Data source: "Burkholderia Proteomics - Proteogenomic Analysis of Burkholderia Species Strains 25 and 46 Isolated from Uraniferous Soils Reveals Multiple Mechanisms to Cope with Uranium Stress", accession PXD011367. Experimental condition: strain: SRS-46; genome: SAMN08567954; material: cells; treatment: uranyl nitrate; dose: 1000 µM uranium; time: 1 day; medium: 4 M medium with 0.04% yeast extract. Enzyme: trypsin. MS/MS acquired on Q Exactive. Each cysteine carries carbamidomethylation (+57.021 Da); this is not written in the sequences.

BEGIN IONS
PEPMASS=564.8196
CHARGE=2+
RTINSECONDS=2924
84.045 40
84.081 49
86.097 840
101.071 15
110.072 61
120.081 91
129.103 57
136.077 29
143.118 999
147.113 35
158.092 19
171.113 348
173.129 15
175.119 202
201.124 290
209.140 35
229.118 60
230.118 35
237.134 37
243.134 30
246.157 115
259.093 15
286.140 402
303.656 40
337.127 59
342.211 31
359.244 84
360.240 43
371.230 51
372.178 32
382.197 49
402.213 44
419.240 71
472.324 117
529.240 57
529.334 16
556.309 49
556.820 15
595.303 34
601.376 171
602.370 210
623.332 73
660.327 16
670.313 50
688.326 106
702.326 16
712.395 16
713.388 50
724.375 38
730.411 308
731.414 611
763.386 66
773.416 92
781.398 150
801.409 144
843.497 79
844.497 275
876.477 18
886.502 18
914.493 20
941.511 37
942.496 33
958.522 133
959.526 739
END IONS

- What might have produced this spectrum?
  GIDIEELLAR - secure

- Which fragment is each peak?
  84.045 E-H2O immonium | 86.097 L/I immonium | 143.118 a2 | 158.092 y1-NH3 | 171.113 b2 | 175.119 y1 | 201.124 internal-ID-CO | 229.118 internal-ID | 243.134 internal-IE | 246.157 y2 | 259.093 internal-EE | 286.140 b3 | 342.211 y3-NH3 | 359.244 y3 | 372.178 internal-IEE | 472.324 y4 | 556.309 precursor-NH3(2+) | 712.395 y6-H2O | 713.388 y6-NH3 | 730.411 y6 | 843.497 y7 | 958.522 y8
Further peaks fit a co-eluting peptide: DRLSESLIGTGFPFR, 3+, precursor 565.64. Ions: 419.240 y3 | 623.332 y5 | 688.326 b6 | 724.375 y6 | 781.398 y7 | 801.409 b7 | 914.493 b8